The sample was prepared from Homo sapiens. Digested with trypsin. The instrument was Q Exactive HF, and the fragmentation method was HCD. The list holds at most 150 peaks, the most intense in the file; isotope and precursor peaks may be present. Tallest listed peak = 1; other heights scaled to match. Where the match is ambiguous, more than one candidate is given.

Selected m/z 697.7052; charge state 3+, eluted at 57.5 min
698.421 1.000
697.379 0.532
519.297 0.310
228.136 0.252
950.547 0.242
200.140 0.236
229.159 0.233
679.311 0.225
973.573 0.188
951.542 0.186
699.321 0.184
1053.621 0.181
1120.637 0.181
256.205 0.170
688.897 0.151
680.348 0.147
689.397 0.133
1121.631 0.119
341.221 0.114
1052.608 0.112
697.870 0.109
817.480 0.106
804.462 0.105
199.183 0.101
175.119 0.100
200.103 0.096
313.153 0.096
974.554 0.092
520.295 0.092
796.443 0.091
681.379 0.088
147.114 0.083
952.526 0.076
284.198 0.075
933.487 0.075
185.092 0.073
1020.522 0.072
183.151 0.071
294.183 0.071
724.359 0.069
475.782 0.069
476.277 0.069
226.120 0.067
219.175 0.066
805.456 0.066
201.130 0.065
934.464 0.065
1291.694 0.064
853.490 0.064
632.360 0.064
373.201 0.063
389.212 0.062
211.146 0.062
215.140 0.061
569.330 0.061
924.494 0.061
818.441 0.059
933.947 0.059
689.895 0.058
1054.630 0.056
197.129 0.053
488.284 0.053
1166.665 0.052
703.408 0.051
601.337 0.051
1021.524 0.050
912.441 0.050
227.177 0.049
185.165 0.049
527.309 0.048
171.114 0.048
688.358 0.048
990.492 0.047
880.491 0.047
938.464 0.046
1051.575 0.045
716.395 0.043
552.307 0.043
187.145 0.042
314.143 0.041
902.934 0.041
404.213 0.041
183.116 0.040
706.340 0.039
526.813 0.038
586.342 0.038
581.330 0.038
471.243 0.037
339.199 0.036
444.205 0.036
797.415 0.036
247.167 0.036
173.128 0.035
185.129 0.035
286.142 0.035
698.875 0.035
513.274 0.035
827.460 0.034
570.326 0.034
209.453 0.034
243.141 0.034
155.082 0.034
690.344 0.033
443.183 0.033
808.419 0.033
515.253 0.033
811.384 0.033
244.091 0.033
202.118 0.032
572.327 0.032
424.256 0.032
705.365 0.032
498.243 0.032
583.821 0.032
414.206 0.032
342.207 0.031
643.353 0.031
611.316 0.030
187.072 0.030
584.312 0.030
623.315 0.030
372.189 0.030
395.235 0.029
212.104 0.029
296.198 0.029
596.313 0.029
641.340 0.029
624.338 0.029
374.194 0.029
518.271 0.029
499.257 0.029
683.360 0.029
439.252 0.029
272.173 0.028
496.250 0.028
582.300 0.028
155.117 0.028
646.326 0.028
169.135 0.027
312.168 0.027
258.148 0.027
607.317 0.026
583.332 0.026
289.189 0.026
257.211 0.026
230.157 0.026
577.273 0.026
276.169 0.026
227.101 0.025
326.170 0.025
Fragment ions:
147.114 y1
294.183 y2
183.116 y3++
519.297 y5
703.408 y7
804.462 y8
1020.522 y10
171.114 b1
284.198 b2
341.221 b3
569.330 b5
256.205 a2
226.120 int. PGA
228.136 int. VAG
286.142 int. GLD
520.295 y5 M+1
1021.524 y10 M+1
Shortlist: {"[+57.0215]-IIGLDQVAGM[+15.9949]SETALPGAFK": "high, 90%"}
Mods: carbamidomethylation on the N-terminus and oxidation on M10
Elemental formula: C92H151N23O30S
Precursor error: +10.5 ppm
Share of listed intensity explained: 15%
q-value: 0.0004
From protein: Myosin-9 (MYH9, P35579)
Residues: 618-637
Species: Homo sapiens
Residues whose order the peaks leave open: L4-D5, Q6-M10, S11-E12, A14-L15, P16-G17